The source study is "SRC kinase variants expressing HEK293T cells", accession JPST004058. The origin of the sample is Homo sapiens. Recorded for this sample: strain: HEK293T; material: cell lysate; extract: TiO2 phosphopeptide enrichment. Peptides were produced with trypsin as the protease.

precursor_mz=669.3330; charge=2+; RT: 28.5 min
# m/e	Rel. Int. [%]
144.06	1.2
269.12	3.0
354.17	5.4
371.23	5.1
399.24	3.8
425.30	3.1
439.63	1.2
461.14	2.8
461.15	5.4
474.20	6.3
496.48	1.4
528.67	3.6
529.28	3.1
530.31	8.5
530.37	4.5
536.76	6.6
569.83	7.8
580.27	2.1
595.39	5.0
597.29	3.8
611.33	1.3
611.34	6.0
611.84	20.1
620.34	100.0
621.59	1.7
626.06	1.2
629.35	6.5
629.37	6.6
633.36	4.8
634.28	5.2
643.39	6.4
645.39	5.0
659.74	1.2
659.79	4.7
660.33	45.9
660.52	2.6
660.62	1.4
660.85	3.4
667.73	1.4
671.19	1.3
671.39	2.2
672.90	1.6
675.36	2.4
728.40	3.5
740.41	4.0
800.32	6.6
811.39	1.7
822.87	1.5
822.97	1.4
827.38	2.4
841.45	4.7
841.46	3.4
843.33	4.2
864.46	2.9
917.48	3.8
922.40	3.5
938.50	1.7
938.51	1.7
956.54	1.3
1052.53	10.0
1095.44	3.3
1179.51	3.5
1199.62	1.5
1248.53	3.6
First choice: ERLES[Phospho]LNIQR - 99%
PTMs: phosphorylation on S5
Formula: C52H93N18O21P
Error: +1.1 ppm
Backbone bonds with an ion: 5 of 9
Order not fixed by the main ion series: E1-R2, E4-S5, I8-R10
Ion assignments: 269.12: b2-NH3 | 371.23: a3 | 399.24: b3 | 530.31: y4 | 597.29: b5-H3PO4 | 620.34: precursor-H3PO4^2 | 643.39: y5 | 660.33: precursor-H2O^2 | 841.45: y7-H3PO4 | 922.40: b7 | 1052.53: y8